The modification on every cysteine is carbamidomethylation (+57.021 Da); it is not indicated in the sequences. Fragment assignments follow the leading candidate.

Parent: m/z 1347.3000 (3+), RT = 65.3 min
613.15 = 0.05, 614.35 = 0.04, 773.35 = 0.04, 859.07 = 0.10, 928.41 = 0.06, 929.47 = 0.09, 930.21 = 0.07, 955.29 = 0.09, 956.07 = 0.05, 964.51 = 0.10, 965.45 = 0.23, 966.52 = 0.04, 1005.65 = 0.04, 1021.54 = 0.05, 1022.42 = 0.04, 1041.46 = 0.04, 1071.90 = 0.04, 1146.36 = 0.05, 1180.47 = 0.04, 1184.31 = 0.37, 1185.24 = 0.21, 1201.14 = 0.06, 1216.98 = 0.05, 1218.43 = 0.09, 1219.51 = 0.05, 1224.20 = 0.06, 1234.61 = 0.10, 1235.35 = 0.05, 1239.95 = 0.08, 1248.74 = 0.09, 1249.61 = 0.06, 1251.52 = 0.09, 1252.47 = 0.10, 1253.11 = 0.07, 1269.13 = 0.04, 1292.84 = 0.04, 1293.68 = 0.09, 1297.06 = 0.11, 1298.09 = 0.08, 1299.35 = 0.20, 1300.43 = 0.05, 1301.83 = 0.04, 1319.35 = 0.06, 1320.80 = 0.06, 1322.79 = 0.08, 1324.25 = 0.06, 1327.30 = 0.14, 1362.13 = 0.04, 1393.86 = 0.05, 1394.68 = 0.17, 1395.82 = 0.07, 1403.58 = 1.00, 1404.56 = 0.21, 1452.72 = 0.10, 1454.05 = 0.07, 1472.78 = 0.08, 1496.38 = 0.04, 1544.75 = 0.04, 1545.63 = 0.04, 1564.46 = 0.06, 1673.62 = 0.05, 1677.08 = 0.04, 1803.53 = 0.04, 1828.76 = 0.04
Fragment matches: 1544.75 [y12]; 859.07 [y14 2+]; 1021.54 [y17 2+]; 1184.31 [y20 2+]; 1248.74 [y21 2+]; 1403.58 [y24 2+]; 1452.72 [y25 2+]; 965.45 [b8]; 1234.61 [b11]; 966.52 [b8 13C]; 1545.63 [y12 13C]
Putative IDs:
* YASICQQNGLVPIVEPEVLPDGDHDLEHCQYVSEK via the M+1 peak 0.65
* YASICQQN(+0.98)GLVPIVEPEVLPDGDHDLEHCQYVSEK 0.20
* anything else 0.15
Observed mass: 4038.878 Da (M+1 peak)

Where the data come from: Recorded for this sample: material: liver. Enzyme: trypsin. MS/MS fragmentation: CID. Fragment m/z values are accurate only to about 0.5.